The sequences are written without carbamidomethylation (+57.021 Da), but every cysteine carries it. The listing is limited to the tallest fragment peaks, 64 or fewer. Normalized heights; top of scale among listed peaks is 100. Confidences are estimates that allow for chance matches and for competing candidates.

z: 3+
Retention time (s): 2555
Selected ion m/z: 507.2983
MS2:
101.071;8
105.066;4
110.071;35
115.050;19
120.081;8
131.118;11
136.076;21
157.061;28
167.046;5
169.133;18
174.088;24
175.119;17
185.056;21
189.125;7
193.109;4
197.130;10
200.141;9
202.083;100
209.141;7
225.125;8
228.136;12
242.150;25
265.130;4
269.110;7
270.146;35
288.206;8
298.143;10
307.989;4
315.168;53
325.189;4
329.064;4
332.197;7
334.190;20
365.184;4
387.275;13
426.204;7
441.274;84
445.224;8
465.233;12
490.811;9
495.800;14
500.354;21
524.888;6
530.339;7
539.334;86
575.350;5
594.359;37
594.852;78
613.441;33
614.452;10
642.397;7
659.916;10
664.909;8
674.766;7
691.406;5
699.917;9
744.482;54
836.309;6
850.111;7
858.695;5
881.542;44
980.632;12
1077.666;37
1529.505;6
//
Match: SNLQPVHMILVLR, firm
Theoretical neutral mass: 1518.8705 Da; Precursor mass error: +1.7 ppm; Share of listed intensity explained: 73%; Protein's organism: Homo sapiens; Measured neutral mass: 1518.873 Da; Order not shown by the fragments: S1-N2
Fragment ions:
101.071 immonium Q
110.071 immonium H
169.133 internal PV-CO
174.088 a2
175.119 y1
185.056 b2-NH3
197.130 internal PV
200.141 internal NL-CO
202.083 b2
228.136 internal NL
242.150 internal LQ
269.110 internal HM
288.206 y2
298.143 b3-NH3
315.168 b3
325.189 internal QPV
334.190 internal PVH
387.275 y3
426.204 b4-NH3
441.274 y7++
445.224 b8-H2O++
465.233 internal PVHM
490.811 y8++
500.354 y4
539.334 y9++
594.852 y10-NH3++
613.441 y5
659.916 y11++
744.482 y6
881.542 y7
1077.666 y9

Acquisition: Organism(s): Homo sapiens. Fragmentation: HCD.